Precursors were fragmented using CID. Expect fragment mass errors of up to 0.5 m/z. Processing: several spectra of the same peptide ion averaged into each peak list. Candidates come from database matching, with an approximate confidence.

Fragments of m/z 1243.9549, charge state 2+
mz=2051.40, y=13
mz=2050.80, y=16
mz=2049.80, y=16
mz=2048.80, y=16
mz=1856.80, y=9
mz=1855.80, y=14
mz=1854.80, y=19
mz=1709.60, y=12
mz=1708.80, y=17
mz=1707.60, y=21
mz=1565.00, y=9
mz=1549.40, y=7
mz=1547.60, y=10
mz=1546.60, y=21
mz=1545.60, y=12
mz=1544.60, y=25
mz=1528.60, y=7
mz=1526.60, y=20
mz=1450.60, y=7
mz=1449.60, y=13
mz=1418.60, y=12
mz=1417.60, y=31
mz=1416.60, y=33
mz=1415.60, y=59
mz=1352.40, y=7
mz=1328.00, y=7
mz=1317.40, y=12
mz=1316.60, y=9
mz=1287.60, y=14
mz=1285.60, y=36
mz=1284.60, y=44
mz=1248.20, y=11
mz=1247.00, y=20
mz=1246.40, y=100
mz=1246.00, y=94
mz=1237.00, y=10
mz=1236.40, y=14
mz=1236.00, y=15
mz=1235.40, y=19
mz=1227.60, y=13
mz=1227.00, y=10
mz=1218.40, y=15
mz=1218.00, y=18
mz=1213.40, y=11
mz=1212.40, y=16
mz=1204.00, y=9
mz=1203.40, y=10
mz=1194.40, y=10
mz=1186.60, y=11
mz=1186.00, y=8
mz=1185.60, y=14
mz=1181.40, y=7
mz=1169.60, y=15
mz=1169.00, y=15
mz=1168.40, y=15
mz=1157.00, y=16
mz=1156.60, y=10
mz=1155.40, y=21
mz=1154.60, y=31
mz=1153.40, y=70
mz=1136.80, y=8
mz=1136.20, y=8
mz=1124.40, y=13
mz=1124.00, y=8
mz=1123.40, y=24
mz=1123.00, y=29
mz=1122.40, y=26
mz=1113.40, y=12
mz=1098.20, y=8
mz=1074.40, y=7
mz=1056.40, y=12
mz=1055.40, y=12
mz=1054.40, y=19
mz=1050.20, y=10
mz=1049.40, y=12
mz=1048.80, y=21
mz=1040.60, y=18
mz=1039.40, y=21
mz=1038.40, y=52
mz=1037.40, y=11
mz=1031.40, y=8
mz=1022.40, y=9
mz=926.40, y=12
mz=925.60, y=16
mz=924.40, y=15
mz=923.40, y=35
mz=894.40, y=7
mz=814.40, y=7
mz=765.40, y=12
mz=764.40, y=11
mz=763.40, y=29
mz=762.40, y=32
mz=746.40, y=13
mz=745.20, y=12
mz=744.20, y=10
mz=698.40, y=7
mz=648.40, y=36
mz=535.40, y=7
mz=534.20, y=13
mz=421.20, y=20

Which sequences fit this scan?
* ENFGGQM(+15.99)YEMMDDC(+57.02)DNIMDR | 99%

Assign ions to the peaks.
y3 421.20, y4 534.20, y5 648.40, y6-NH3 746.40, b7-H2O 762.40, y7 923.40, y7+i 924.40, y8 1038.40, y8+i 1039.40, b9-H2O 1054.40, y18²⁺ 1122.40, y9 1153.40, y9+i 1154.60, b10 1203.40, y10 1284.60, y10+i 1285.60, b11-H2O 1316.60, b11-NH3 1317.40, y11 1415.60, y11+i 1416.60, b12 1449.60, b12+i 1450.60, y12-H2O 1526.60, y12 1544.60, y12+i 1545.60, b13-H2O 1546.60, b13-H2O+i 1547.60, y13 1707.60, y14 1854.80, y14+i 1855.80, b17-H2O 2048.80, b17-H2O+i 2049.80

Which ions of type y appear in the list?
y3, y4, y5, y7, y8, y9, y10, y11, y12, y13, y14 and y18.

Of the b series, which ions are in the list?
b10 and b12.

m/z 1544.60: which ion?
m/z 1544.60 represents y12, namely the last 12 residues (EMMDDCDNIMDR), charge 1+.